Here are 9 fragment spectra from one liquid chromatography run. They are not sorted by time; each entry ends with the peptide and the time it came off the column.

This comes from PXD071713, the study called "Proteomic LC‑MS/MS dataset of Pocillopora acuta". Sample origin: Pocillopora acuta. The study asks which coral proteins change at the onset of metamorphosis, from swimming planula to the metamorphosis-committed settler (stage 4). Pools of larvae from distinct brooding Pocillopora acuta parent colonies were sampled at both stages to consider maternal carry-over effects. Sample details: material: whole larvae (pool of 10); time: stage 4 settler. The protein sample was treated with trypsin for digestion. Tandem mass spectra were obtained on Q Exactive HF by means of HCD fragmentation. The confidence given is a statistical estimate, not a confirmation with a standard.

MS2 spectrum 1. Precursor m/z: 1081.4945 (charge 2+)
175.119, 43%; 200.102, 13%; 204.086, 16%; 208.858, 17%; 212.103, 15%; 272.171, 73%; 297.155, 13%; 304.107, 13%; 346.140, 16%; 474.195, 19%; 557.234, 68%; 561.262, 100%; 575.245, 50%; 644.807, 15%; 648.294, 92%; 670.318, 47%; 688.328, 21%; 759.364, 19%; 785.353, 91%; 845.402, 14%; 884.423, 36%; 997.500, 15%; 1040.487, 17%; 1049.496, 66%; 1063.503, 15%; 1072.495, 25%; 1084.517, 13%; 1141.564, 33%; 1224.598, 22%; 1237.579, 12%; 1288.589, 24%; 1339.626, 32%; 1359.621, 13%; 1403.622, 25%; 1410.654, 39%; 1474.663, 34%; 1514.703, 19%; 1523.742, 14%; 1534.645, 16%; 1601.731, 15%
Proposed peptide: (-17.03)-QYAQTLADM(+15.99)GSLVHSPSSDR [very high]
Fragment annotation: y1 175.12 | y5 561.26 | y6 648.29 | y7 785.35 | y8 884.42 | y9 997.50 | y11 1141.56 | y12 1288.59 | y12^2+ 644.81 | y13 1403.62 | y14 1474.66 | b3 346.14 | b4 474.20 | b5 575.25 | b6 688.33 | b7 759.36 | b14 1514.70 | b15 1601.73 | y12-CH4SO 1224.60 | y13-CH4SO 1339.63 | y14-CH4SO 1410.65 | y15-CH4SO 1523.74 | b5-H2O 557.23 | b6-H2O 670.32 | b13-H2O 1359.62 | p-CH4SO^2+ 1049.50 | p-H2O^2+ 1072.50 | AQ internal 200.10
tR = 29.5 min

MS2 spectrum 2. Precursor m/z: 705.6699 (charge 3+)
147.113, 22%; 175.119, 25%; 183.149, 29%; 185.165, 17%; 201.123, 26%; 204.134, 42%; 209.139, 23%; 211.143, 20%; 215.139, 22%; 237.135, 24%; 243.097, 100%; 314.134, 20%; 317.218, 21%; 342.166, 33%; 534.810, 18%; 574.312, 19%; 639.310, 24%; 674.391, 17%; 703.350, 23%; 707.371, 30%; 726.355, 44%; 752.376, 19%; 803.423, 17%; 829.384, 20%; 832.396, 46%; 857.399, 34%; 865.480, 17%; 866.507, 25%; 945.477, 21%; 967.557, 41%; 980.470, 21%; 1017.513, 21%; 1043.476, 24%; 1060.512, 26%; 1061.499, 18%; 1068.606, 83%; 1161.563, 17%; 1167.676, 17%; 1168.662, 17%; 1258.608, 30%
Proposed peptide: HVINFDMPTDIEEYVHR [very high]
Fragment annotation: y1 175.12 | y4 574.31 | y5 703.35 | y6 832.40 | y7 945.48 | y8 1060.51 | y9 1161.56 | y10 1258.61 | b2 237.14 | b6 726.36 | b7 857.40 | y8-NH3 1043.48 | y16-H2O^2+ 980.47 | a2 209.14 | PTD internal 314.13
tR = 37.2 min

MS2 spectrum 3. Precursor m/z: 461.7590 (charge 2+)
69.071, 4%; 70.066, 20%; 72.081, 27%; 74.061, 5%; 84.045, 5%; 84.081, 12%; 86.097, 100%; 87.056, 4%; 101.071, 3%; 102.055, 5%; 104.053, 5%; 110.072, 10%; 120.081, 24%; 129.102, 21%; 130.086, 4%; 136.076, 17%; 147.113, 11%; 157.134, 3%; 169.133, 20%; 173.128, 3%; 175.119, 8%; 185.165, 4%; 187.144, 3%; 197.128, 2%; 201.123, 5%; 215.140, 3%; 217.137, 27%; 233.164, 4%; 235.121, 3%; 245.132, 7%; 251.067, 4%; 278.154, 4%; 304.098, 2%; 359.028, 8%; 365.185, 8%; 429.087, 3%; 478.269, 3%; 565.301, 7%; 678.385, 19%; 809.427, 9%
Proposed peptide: IMLSISMK [very high]
Fragment annotation: y1 147.11 | y2 278.15 | y3 365.19 | y4 478.27 | y5 565.30 | y6 678.39 | y7 809.43 | b2 245.13 | y1-H2O 129.10 | y1-NH3 130.09 | a2 217.14 | LS-CO internal 173.13 | LS internal 201.12 | immonium K-NH3 84.08 | immonium L/I 86.10 | immonium M 104.05
tR = 33.1 min

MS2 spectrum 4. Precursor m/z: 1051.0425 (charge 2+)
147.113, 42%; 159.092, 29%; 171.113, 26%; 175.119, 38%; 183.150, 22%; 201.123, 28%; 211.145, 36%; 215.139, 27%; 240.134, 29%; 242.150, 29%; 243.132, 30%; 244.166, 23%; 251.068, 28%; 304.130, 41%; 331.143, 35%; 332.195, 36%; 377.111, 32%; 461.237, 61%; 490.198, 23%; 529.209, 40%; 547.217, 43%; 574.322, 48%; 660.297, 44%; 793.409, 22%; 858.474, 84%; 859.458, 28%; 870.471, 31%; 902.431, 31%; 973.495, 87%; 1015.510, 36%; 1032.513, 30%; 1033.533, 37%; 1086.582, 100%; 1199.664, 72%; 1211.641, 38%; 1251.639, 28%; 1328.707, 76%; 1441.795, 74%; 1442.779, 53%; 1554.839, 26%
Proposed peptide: GIC(+57.02)SEILELLDGNLIENAK [very high]
Fragment annotation: y1 147.11 | y3 332.20 | y4 461.24 | y5 574.32 | y8 858.47 | y9 973.50 | y10 1086.58 | y11 1199.66 | y12 1328.71 | y13 1441.80 | b2 171.11 | b3 331.14 | b5 547.22 | b6 660.30 | b8 902.43 | b9 1015.51 | y2-NH3 201.12 | b5-H2O 529.21 | EI-CO internal 215.14 | EI internal 243.13 | C(+57.02)SE internal 377.11 | IC(+57.02)SE internal 490.20
tR = 58.1 min

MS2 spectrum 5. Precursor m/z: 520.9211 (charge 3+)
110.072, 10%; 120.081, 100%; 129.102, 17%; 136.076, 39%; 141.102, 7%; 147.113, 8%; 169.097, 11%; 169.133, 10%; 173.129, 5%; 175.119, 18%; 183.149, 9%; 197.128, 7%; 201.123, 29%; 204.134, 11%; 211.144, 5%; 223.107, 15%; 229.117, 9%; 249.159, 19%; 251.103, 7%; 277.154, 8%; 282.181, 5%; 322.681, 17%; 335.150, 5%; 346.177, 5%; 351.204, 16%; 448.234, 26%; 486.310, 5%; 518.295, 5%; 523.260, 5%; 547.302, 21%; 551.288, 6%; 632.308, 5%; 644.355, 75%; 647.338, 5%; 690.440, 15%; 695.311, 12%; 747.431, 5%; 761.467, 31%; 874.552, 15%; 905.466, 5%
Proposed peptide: YLSYENFPVLC(+57.02)R [very high]
Fragment annotation: y1 175.12 | y2 335.15 | y3 448.23 | y4 547.30 | y5 644.36 | y5^2+ 322.68 | y7 905.47 | b2 277.15 | b3-H2O 346.18 | a2 249.16 | PV-CO internal 169.13 | LS-CO internal 173.13 | PV internal 197.13 | LS internal 201.12 | SY-CO internal 223.11 | SY internal 251.10 | immonium F 120.08 | immonium Y 136.08
tR = 37.7 min

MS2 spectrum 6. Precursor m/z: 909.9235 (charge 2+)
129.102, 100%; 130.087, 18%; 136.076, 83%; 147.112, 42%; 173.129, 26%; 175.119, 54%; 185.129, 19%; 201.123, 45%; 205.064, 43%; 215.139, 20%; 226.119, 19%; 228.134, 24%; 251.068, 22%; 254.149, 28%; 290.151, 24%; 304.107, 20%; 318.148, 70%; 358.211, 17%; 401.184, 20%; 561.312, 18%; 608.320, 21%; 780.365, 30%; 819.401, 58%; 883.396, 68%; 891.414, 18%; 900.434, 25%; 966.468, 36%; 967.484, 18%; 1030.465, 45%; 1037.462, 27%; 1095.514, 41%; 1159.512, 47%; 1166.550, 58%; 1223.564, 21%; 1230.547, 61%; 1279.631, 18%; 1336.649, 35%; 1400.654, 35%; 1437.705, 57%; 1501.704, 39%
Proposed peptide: M(+15.99)GITGLAEFPYAM(+15.99)ETR [very high]
Fragment annotation: y1 175.12 | y7 883.40 | y8 1030.47 | y9 1159.51 | y10 1230.55 | y12 1400.65 | y13 1501.70 | b2 205.06 | b3 318.15 | y7-CH4SO 819.40 | y8-CH4SO 966.47 | y9-CH4SO 1095.51 | y10-CH4SO 1166.55 | y11-CH4SO 1279.63 | y12-CH4SO 1336.65 | y13-CH4SO 1437.71 | b3-CH4SO 254.15 | b4-H2O 401.18 | a3 290.15 | immonium Y 136.08
tR = 36.4 min

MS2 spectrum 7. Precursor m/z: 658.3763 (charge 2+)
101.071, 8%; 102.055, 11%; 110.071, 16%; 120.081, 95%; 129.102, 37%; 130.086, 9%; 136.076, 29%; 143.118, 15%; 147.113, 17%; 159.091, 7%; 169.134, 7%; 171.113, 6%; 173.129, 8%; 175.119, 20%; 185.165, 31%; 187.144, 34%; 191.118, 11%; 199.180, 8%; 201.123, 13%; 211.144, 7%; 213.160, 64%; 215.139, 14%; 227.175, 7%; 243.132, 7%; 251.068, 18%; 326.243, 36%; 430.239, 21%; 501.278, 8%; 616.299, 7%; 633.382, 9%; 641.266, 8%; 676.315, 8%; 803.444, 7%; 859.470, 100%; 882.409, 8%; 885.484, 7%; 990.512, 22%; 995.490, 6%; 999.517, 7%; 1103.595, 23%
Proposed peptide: VLLMPELTMIR [very high]
Fragment annotation: y1 175.12 | y7 859.47 | y7^2+ 430.24 | y8 990.51 | y9 1103.60 | b2 213.16 | b3 326.24 | a2 185.17 | LT-CO internal 187.14 | LL-CO internal 199.18 | LT internal 215.14 | LL internal 227.18 | EL internal 243.13 | immonium E 102.06
tR = 46.5 min

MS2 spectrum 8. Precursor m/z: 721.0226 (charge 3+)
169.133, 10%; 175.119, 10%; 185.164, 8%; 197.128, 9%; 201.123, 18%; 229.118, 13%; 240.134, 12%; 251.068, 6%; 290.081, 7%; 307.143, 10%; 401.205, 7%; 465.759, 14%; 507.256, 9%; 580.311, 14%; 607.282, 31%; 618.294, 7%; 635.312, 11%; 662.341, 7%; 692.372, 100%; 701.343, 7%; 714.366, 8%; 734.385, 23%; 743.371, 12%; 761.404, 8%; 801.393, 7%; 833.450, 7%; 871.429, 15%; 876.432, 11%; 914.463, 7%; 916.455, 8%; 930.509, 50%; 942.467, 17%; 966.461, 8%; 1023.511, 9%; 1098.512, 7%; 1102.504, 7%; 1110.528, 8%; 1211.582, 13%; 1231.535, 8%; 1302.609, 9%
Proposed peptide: IDHTLYQAC(+57.02)EPVVQTVC(+57.02)K [high]
Fragment annotation: y2 307.14 | y4 507.26 | y5 635.31 | y6 734.39 | y7 833.45 | y8 930.51 | y8^2+ 465.76 | b2 229.12 | b5 580.31 | b6 743.37 | b7 871.43 | b8 942.47 | b9 1102.50 | b10 1231.54 | y5-NH3 618.29 | a2 201.12 | PV-CO internal 169.13 | PV internal 197.13 | C(+57.02)E internal 290.08
tR = 27.2 min

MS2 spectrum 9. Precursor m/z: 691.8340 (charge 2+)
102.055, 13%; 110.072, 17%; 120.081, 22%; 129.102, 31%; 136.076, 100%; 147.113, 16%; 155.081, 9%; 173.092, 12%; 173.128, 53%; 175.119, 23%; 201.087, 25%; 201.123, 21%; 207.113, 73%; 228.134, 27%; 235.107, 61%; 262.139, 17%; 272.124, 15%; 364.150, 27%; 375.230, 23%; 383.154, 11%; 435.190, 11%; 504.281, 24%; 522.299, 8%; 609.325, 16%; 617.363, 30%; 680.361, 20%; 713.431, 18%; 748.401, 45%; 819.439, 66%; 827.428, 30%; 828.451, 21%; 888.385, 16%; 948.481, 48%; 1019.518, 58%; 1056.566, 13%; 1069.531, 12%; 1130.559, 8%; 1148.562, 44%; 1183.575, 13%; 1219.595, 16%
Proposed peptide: YAEAEAMIESLR [very high]
Fragment annotation: y1 175.12 | y4 504.28 | y5 617.36 | y6 748.40 | y7 819.44 | y8 948.48 | y9 1019.52 | y10 1148.56 | y11 1219.60 | b2 235.11 | b3 364.15 | b4 435.19 | y10-H2O 1130.56 | a2 207.11 | AE-CO internal 173.09 | SL-CO internal 173.13 | AE internal 201.09 | SL internal 201.12 | AEA internal 272.12 | immonium E 102.06 | immonium Y 136.08
tR = 35.3 min